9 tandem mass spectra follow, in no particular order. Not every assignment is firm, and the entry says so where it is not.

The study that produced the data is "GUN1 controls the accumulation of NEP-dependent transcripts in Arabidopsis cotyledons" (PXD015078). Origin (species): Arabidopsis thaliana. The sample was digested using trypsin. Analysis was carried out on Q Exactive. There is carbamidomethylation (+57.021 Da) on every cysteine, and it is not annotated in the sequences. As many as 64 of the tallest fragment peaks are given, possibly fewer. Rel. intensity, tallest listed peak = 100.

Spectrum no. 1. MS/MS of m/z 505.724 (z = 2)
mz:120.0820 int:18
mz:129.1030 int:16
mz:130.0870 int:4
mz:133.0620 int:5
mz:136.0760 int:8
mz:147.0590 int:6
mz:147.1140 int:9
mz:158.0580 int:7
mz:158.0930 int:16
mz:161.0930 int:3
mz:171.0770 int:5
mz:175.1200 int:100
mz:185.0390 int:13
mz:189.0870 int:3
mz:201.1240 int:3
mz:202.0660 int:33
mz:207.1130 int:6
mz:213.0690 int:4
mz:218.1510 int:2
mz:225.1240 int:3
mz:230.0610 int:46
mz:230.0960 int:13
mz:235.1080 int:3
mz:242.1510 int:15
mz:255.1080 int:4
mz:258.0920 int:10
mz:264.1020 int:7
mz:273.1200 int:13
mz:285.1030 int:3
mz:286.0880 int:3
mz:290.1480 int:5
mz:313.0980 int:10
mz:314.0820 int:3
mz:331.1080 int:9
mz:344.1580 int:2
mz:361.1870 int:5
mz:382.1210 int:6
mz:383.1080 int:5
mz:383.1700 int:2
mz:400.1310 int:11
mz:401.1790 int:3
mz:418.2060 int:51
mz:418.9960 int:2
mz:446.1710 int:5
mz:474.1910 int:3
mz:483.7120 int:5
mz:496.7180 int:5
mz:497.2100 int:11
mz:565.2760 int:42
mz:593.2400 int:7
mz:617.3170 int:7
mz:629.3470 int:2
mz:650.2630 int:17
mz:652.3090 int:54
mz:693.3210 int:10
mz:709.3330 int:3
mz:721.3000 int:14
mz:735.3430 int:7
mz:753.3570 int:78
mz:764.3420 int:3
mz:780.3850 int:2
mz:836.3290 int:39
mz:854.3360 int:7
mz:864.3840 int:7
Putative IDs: no confident match

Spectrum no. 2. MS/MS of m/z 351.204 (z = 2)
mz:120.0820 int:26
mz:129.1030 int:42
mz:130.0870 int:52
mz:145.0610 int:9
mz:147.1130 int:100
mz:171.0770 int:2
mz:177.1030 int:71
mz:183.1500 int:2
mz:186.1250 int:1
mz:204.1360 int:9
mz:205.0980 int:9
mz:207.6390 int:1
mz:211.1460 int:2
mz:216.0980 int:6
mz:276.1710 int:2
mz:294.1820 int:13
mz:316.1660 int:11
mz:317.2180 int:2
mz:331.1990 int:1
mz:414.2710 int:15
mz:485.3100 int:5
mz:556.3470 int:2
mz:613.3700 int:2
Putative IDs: none found

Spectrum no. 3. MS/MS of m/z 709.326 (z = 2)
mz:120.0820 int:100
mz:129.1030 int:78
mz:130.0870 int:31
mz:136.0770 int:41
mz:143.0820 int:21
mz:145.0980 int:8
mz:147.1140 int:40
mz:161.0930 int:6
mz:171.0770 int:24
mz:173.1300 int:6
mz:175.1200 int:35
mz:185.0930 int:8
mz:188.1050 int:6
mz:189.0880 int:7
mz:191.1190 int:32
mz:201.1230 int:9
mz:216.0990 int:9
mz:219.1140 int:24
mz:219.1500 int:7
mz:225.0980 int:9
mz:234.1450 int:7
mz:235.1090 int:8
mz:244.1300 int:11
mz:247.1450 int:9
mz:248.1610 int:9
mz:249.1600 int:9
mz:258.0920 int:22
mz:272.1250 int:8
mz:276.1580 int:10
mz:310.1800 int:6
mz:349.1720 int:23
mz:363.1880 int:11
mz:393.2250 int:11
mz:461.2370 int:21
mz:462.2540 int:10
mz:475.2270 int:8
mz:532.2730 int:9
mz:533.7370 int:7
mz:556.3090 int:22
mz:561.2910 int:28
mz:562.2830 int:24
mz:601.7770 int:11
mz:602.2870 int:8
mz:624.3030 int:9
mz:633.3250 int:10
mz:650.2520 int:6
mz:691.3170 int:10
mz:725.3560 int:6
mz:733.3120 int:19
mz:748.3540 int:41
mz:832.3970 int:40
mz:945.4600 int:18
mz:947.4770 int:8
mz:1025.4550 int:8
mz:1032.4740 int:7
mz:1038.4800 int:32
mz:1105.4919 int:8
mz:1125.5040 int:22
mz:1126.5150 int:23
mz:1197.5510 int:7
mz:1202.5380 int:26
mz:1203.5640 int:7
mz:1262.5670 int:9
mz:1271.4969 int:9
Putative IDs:
* NTPCIVEEGENR [likely]
Labelled peaks:
- 175.1200: y1
- 188.1050: a2
- 216.0990: b2
- 475.2270: y4
- 601.7770: y10++
- 733.3120: y6
- 945.4600: y8
- 1105.4919: y9
- 1202.5380: y10

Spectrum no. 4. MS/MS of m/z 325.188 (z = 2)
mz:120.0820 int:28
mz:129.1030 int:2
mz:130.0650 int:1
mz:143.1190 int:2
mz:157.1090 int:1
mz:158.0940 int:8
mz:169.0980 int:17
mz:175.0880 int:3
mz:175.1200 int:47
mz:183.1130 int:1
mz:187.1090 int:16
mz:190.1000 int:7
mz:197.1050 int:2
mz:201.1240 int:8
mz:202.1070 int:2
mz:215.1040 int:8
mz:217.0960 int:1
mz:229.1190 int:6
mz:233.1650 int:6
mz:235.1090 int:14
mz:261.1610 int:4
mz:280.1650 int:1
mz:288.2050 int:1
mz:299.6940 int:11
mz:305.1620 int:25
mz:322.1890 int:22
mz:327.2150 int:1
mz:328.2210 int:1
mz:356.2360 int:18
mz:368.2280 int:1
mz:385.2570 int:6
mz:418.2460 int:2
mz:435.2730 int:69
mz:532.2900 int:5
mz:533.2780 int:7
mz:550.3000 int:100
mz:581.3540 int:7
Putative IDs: unknown

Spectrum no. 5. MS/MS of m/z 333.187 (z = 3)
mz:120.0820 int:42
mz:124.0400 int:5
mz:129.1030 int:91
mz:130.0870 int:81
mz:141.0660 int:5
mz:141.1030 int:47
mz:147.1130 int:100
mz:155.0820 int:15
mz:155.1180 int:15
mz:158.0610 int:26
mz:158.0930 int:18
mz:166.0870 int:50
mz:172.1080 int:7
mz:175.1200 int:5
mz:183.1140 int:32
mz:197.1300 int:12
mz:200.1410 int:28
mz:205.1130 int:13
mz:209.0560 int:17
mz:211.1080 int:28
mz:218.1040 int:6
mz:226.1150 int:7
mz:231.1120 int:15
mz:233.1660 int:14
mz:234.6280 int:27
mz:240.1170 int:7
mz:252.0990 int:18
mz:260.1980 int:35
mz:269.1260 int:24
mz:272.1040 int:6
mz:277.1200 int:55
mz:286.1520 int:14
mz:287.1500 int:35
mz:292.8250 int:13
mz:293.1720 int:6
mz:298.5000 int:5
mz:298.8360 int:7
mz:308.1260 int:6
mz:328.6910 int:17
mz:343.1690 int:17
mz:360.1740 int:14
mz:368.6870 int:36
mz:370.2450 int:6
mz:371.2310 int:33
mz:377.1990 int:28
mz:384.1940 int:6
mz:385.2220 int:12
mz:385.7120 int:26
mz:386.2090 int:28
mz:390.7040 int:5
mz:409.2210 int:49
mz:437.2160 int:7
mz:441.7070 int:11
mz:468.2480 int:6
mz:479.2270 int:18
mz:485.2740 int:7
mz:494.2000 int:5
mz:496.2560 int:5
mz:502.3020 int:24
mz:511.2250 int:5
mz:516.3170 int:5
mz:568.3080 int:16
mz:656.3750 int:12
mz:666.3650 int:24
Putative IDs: none found

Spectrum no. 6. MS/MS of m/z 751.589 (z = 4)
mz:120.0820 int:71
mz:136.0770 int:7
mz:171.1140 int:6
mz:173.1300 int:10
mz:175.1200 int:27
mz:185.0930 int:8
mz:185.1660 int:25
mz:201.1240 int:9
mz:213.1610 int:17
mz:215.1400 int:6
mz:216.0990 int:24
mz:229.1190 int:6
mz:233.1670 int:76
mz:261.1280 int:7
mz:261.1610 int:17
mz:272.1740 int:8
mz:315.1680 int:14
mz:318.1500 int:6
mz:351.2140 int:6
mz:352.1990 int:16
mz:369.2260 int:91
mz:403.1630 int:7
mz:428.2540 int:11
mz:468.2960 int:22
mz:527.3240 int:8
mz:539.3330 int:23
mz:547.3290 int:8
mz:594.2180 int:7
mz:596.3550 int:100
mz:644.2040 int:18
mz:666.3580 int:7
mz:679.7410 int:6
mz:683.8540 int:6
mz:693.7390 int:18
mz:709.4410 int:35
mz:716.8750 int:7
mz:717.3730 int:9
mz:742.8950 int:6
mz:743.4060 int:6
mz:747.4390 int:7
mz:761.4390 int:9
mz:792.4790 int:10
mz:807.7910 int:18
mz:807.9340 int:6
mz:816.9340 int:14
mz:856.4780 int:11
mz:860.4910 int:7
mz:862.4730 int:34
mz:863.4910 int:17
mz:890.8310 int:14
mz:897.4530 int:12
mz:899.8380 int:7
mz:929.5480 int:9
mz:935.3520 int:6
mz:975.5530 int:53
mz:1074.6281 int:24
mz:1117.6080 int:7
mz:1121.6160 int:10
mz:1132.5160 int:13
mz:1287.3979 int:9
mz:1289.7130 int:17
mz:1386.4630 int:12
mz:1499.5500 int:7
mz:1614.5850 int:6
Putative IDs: no confident match

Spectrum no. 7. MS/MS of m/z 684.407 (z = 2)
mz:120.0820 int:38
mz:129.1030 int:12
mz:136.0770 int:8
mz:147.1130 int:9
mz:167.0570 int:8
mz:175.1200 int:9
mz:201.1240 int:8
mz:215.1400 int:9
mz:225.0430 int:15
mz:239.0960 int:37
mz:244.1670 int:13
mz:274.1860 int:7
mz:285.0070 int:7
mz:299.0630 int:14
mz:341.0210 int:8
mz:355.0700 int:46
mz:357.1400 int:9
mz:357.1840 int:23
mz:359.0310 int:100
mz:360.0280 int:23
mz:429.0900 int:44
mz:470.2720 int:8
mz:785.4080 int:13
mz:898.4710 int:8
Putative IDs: unassigned

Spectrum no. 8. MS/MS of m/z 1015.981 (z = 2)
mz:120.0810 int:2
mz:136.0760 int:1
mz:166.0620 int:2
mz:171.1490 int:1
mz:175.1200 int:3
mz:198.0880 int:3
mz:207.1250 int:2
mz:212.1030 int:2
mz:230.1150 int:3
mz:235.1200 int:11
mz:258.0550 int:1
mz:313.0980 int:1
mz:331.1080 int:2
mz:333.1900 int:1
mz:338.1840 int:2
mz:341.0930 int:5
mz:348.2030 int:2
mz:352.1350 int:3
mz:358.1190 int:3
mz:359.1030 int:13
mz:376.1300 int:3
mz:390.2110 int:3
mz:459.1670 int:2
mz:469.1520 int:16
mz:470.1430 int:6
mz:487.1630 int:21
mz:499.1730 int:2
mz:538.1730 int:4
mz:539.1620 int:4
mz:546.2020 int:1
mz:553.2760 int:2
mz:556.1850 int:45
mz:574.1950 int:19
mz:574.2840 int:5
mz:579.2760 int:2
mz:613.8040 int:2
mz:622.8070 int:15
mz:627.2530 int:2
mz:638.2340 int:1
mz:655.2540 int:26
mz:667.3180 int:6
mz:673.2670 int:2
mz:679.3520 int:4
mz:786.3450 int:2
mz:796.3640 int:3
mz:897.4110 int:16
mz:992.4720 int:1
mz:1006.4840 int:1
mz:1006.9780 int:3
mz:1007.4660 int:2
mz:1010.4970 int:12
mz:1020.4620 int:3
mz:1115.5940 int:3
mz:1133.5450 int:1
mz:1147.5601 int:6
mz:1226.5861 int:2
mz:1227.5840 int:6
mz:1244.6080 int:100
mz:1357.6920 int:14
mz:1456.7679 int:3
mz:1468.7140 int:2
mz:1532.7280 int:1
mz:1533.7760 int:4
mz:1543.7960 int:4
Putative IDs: unidentified

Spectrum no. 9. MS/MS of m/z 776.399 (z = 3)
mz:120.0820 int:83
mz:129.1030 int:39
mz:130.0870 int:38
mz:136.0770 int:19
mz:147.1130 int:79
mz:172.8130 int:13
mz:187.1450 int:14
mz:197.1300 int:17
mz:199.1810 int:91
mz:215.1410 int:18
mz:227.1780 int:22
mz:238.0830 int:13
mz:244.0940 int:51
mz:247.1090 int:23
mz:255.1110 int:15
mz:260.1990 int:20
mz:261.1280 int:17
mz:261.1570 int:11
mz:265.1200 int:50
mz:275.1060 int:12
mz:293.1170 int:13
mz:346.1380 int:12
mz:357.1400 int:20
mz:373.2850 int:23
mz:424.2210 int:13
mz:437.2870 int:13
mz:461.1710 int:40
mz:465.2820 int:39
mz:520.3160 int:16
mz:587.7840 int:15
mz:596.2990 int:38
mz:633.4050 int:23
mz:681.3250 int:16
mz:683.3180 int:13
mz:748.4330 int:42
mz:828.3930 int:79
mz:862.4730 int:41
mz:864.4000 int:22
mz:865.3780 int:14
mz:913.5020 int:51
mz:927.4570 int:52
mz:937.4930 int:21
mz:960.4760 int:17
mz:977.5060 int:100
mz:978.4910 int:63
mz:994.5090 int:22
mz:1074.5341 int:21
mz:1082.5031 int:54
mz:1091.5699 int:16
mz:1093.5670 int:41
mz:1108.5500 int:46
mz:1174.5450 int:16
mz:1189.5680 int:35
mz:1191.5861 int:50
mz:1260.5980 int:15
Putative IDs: no reliable match